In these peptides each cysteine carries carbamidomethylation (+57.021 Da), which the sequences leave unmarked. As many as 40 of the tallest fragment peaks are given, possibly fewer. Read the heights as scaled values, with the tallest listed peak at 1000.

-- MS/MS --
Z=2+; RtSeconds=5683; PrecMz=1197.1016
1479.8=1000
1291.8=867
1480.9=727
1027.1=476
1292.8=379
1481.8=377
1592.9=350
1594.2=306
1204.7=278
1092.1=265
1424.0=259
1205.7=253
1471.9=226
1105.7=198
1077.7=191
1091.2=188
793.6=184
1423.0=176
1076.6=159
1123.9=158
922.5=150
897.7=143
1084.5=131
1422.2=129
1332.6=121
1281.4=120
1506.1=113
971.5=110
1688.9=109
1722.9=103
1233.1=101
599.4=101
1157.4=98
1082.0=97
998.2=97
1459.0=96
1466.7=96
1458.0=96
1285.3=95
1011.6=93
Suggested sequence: IVEGSDAEIGMSPWQVMLFRK (probable)
Modified residues: none
Chemical formula: C107H169N27O31S2
Bond coverage: 8 of 20
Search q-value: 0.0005
Protein: Prothrombin (F2, P00734)
Protein positions: 364-384
Species: Homo sapiens
Annotation: 793.6 = y6; 971.5 = b10; 998.2 = y17^2; 1084.5 = b11-18; 1091.2 = y19^2; 1204.7 = y9; 1205.7 = y9 iso1; 1291.8 = y10; 1292.8 = y10 iso1; 1479.8 = y12; 1480.9 = y12 iso1; 1592.9 = y13

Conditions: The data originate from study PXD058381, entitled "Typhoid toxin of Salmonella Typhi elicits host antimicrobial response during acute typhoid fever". The origin of the sample is Homo sapiens. Enzymatic digestion was performed using trypsin. How were the spectra acquired? On LTQ Orbitrap Elite, using CID. Fragment masses are of low resolution, good to about 0.5 m/z.